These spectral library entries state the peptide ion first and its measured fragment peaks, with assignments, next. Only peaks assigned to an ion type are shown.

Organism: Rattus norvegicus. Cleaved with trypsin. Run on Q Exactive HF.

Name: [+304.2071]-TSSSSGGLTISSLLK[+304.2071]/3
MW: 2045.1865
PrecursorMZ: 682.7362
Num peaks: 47
173.1283 22 int. IS-CO
187.1439 91 int. LT-CO
197.1283 53 int. LT-H2O
201.1233 30 int. IS
215.1388 71 int. LT
254.1497 64 int. GLT-H2O
270.1447 54 int. ISS-H2O
272.1603 24 int. GLT
284.1603 43 int. TIS-H2O
288.1553 14 int. ISS
302.1711 27 int. TIS
305.2143 67 whole tag
329.1824 19 int. GGLT
406.2619 51 b1+
451.3196 726 y1+
493.2941 42 b2+
562.3155 26 b3-H2O+
564.4037 859 y2+
580.3259 94 b3+
639.3642 12 a4+
649.3477 40 b4-H2O+
667.3570 140 b4+
677.4879 168 y3+
726.3947 15 a5+
736.3794 65 b5-H2O+
746.5096 18 y4-H2O+
754.3900 164 b5+
764.5197 211 y4+
811.4112 201 b6+
833.5408 34 y5-H2O+
840.4375 22 a7+
850.4221 112 b7-H2O+
851.5514 355 y5+
868.4323 999 b7+
953.5228 85 a8+
963.5063 45 b8-H2O+
964.6359 58 y6+
981.5168 436 b8+
1054.5701 39 a9+
1064.5540 813 b9-H2O+
1065.6827 28 y7+
1082.5645 623 b9+
1177.6381 104 b10-H2O+
1195.6484 42 b10+
1264.6699 32 b11-H2O+
1282.6794 24 b11+
1351.7030 51 b12-H2O+
Conf.: 99%

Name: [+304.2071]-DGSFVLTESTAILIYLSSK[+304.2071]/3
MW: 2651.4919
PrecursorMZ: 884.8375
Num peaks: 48
120.0807 42 immonium F
136.0757 35 immonium Y
185.1285 10 int. AI
197.1283 22 int. LT-H2O
199.1805 24 int. IL-CO
201.1233 11 int. LS
213.0870 20 int. TE-H2O
215.1391 16 int. LT
227.1755 31 int. IL
231.0975 50 int. TE
249.1598 32 int. IY-CO
277.1546 21 int. IY
305.2145 32 whole tag
326.1710 21 int. LTE-H2O
344.1810 11 int. LTE
390.2376 18 int. LIY
420.2418 15 b1+
451.3199 308 y1+
538.3519 288 y2+
564.2957 18 b3+
607.3729 20 y3-H2O+
625.3840 505 y3+
683.3674 10 a4+
711.3635 154 b4+
720.4571 13 y4-H2O+
738.4682 275 y4+
782.4382 18 a5+
810.4314 532 b5+
901.5309 348 y5+
923.5154 588 b6+
996.5685 11 a7+
1006.5529 411 b7-H2O+
1014.6155 182 y6+
1024.5629 373 b7+
1127.7006 84 y7+
1135.5953 683 b8-H2O+
1153.6053 242 b8+
1222.6273 107 b9-H2O+
1240.6378 125 b9+
1240.7811 29 y8+
1311.8239 12 y9+
1323.6752 263 b10-H2O+
1341.6866 40 b10+
1394.7126 999 b11-H2O+
1412.7235 126 b11+
1507.7988 23 b12-H2O+
1525.8064 144 b12+
1638.8898 43 b13+
Conf.: 99%

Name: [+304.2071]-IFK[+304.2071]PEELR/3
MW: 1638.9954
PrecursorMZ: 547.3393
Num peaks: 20
112.0870 36 immonium R-NH3
120.0807 113 immonium F
158.0923 75 y1-NH3+
175.1189 367 y1+
271.1764 50 y2-NH3+
288.2030 570 y2+
305.2144 208 whole tag
390.3035 83 a1+
417.2456 111 y3+
418.2984 250 b1+
565.3674 63 b2+
626.3131 74 y5-NH3+
643.3411 260 y5+
969.6733 64 a3+
997.6686 263 b3+
1075.6428 29 y6+
1222.7103 139 y7+
1223.7698 110 b5+
1352.8070 326 b6+
1640.0024 999 precursor+
Conf.: 99%

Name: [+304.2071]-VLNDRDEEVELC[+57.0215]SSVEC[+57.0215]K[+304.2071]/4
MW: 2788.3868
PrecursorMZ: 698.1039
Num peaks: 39
159.1127 25 int. SV-CO
187.1074 11 int. SV
201.1234 11 int. EV-CO
229.1181 17 int. EV
274.1217 10 int. LC[+57.0215]
305.2142 34 whole tag
404.2831 26 b1+
451.3198 207 y1+
594.3229 10 y2-NH3+
611.3502 281 y2+
722.3823 72 y3-H2O+
740.3929 274 y3+
746.4366 18 b4+
839.4617 43 y4+
926.4931 21 y5+
1013.5246 19 y6+
1017.5649 19 b6+
1146.6069 25 b7+
1247.6567 14 a8+
1275.6495 204 b8+
1346.7217 29 a9+
1356.7018 13 b9-H2O+
1374.7186 256 b9+
1475.7651 87 a10+
1485.7466 21 b10-H2O+
1503.7605 999 b10+
1588.8490 51 a11+
1598.8342 26 b11-H2O+
1616.8444 454 b11+
1748.8794 74 a12+
1776.8717 124 b12+
1835.9116 22 a13+
1845.8942 76 b13-H2O+
1863.9059 71 b13+
1922.9421 52 a14+
1932.9246 263 b14-H2O+
1950.9379 78 b14+
2031.9951 18 b15-H2O+
2179.0481 11 b16+
Conf.: 99%